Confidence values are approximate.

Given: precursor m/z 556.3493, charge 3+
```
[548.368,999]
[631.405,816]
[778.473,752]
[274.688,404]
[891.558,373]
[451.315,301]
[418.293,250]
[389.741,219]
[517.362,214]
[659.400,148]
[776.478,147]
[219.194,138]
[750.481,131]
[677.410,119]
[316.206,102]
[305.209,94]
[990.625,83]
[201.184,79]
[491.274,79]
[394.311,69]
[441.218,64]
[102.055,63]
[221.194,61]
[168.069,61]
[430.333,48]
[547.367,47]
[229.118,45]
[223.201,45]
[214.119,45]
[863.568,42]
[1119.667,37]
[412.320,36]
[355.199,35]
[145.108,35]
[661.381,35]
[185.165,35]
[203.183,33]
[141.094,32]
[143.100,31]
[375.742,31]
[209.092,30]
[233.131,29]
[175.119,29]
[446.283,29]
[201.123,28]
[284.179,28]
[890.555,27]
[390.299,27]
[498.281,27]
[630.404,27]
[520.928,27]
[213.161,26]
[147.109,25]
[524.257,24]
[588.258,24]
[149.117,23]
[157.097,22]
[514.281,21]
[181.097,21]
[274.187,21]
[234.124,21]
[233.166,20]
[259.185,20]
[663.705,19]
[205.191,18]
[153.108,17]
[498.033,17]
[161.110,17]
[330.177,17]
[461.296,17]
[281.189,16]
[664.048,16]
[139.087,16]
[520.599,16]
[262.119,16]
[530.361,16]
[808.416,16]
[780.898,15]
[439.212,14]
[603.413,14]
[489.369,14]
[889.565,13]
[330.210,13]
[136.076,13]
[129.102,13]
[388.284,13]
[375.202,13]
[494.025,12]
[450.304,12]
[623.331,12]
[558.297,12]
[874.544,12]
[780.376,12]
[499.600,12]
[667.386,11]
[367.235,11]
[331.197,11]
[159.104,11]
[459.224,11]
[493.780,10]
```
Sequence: [iTRAQ8plex]-LVNFLVEPK[iTRAQ8plex]
Confidence: confident, 99%
Alternatives: none found
Modifications: an iTRAQ 8-plex tag on the N-terminus and an iTRAQ 8-plex tag on K9
Molecular formula: C65[13C]14H131N17[15N]2O19
Precursor mass error: -1.1 ppm
Explained intensity: 70%
Bonds covered: 8 of 8
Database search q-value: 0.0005
Order not fixed by the main ion series: none
Identified fragments:
102.055 → imm(E)
185.165 → internal-LV-CO
201.123 → internal-VE-CO
213.161 → internal-LV
214.119 → internal-VN
229.118 → internal-VE
234.124 → internal-NF-CO
262.119 → internal-NF
274.688 → y2++
305.209 → cleaved tag
375.202 → internal-NFL
390.299 → a1+
418.293 → b1+
451.315 → y1+
489.369 → a2+
517.362 → b2+
530.361 → y2-H2O+
548.368 → y2+
603.413 → a3+
631.405 → b3+
659.400 → y3-H2O+
677.410 → y3+
750.481 → a4+
776.478 → y4+
778.473 → b4+
889.565 → y5+
891.558 → b5+
990.625 → b6+
1119.667 → b7+

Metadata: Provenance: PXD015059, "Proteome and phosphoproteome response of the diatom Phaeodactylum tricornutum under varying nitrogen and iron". Origin (species): Phaeodactylum tricornutum. Recorded for this sample: material: cells. The peptides result from digestion with trypsin. Spectrometer: LTQ Orbitrap Velos.